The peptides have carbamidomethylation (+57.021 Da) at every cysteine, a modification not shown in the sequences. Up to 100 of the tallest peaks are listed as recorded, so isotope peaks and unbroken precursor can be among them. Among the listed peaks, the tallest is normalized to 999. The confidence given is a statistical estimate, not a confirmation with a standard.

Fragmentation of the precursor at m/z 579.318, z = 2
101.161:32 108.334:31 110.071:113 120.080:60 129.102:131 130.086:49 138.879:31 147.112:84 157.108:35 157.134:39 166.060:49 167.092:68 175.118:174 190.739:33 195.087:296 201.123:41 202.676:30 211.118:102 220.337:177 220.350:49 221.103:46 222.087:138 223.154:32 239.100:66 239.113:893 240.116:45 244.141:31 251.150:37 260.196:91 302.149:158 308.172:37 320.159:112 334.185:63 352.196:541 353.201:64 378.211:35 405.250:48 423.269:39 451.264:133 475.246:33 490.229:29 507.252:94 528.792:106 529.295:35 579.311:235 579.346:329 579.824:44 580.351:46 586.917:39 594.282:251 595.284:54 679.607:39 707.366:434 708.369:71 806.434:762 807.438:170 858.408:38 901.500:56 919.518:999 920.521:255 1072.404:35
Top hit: THLVLSGSTSR [0.99]
Calculated mass: 1156.6200 Da | Share of listed intensity explained: 68% | Backbone bonds with an ion: 7 of 10 | Order not shown by the fragments: G7-S10
Labelled peaks:
* 110.071 = immonium H
* 157.108 = y1-H2O
* 175.118 = y1
* 201.123 = internal LS
* 211.118 = a2
* 221.103 = b2-H2O
* 223.154 = internal HL-CO
* 239.113 = b2
* 240.116 = b2 isotope
* 244.141 = y2-H2O
* 251.150 = internal HL
* 334.185 = b3-H2O
* 352.196 = b3
* 353.201 = b3 isotope
* 423.269 = a4
* 451.264 = b4
* 490.229 = y5-NH3
* 507.252 = y5
* 528.792 = y10²⁺
* 529.295 = y10²⁺ isotope
* 594.282 = y6
* 595.284 = y6 isotope
* 707.366 = y7
* 708.369 = y7 isotope
* 806.434 = y8
* 807.438 = y8 isotope
* 901.500 = y9-H2O
* 919.518 = y9
* 920.521 = y9 isotope

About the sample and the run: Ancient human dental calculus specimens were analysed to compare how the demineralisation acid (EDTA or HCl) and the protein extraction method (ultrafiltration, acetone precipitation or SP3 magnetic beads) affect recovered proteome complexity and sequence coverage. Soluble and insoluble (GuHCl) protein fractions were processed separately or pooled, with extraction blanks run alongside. Peptides were produced with trypsin as the protease.